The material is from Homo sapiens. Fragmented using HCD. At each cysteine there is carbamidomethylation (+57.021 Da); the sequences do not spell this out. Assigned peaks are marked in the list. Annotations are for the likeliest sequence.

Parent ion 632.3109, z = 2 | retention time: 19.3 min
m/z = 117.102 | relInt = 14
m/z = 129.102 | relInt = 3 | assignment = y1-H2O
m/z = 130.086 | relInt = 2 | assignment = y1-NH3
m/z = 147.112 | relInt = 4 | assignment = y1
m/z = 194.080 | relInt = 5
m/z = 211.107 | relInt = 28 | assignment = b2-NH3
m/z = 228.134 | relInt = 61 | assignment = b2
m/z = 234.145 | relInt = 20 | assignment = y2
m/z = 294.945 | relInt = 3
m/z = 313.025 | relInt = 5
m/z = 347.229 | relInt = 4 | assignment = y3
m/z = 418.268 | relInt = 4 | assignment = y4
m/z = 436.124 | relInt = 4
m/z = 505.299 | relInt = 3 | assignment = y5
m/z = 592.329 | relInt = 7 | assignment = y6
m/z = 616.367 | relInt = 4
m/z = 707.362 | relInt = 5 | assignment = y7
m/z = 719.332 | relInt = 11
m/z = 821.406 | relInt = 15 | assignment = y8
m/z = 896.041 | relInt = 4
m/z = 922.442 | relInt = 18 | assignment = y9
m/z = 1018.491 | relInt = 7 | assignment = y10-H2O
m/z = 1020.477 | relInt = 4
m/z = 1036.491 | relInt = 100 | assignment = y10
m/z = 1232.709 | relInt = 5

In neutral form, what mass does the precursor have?
Taking the proton mass 1.00728 off the m/z and then multiplying by 2 gives 1262.607 Da.

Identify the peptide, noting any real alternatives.
  VQNTNDSSALSK, almost certain, 99%